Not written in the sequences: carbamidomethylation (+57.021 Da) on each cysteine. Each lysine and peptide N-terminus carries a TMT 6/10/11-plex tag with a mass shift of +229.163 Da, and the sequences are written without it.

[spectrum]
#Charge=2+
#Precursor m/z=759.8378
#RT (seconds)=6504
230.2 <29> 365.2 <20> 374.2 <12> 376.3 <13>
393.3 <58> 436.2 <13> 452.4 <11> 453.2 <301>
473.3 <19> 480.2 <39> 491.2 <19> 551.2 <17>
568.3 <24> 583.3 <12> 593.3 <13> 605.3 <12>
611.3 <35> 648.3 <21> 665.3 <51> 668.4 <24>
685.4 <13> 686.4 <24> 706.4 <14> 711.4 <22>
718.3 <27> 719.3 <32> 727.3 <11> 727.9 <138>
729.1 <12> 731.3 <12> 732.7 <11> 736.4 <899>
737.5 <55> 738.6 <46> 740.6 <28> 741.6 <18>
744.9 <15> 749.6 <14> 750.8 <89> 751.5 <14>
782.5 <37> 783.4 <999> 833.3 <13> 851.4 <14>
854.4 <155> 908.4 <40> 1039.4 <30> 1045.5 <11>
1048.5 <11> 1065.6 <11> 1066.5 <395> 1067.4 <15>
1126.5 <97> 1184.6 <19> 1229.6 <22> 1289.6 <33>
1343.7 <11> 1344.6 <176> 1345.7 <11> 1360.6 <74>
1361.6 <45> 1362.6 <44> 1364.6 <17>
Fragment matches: y3 +YDR = 453.2, y4 +D = 568.3, y5 +P = 665.3, y6 +A = 736.4, y8 +GD = 908.4, y9 +M = 1039.4, y10 +S = 1126.5, b1 +Y = 393.3, b2 +S = 480.2, b3 +M = 611.3, b4 +G = 668.4, b5 +D = 783.4, b6 +A = 854.4, b8 +PD = 1066.5, b9 +Y = 1229.6, b10 +D = 1344.6, y5-NH3 = 648.3, y6-H2O = 718.3, y6-NH3 = 719.3, precursor-H2O 2+ = 750.8, y6 isotope = 737.5, b8 isotope = 1067.4, b10 isotope = 1345.7
Leading candidate: YSMGDAPDYDR
ID confidence: 0.99
Alternatives: none
Calculated monoisotopic mass: 1517.6659 Da
Precursor error: -3.2 ppm
Intensity explained: 80%
Bond coverage: 10 of 10
Measured neutral mass: 1517.661 Da
Order taken from the database: none

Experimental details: Sample species: Rattus norvegicus. Conditions of this sample: strain: Han Wistar (RjHan:WI); time: 12 weeks on diet; diet: CDAA and CSAA animals mixed in one TMT plex. Digest: trypsin. Instrument and fragmentation method: Orbitrap Fusion Lumos, CID. MS2 resolution: low (0.5 m/z tolerance).